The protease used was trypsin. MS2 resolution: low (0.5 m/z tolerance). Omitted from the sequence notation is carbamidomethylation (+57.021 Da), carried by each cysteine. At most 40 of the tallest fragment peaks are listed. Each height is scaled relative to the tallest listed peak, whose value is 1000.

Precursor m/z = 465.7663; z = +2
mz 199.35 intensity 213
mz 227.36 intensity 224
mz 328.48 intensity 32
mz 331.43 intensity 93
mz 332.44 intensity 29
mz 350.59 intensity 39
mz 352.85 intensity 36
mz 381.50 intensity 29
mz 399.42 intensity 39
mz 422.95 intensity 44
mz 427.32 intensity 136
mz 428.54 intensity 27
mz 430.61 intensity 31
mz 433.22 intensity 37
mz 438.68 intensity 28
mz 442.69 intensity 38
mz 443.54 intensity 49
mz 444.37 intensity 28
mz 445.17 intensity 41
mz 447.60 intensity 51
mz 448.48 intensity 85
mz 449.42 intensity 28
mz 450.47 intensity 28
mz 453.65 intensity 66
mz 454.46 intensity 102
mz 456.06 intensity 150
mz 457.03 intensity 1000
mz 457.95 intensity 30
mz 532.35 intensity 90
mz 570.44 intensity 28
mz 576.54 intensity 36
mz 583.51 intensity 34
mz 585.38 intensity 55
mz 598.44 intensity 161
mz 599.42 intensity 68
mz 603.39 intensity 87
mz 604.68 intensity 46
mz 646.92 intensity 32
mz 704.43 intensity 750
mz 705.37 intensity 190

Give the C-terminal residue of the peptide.
Lysine, K.

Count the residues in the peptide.
The peptide has 9 residues.

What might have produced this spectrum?
#1 IITAAENAK 98%

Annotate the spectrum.
a2 (199.35), b2 (227.36), y7^2 (352.85), b4 (399.42), precursor-H2O^2 (457.03), y5 (532.35), y6-H2O (585.38), b6 (599.42), y6 (603.39), y7 (704.43), y7 M+1 (705.37)

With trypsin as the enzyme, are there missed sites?
None present.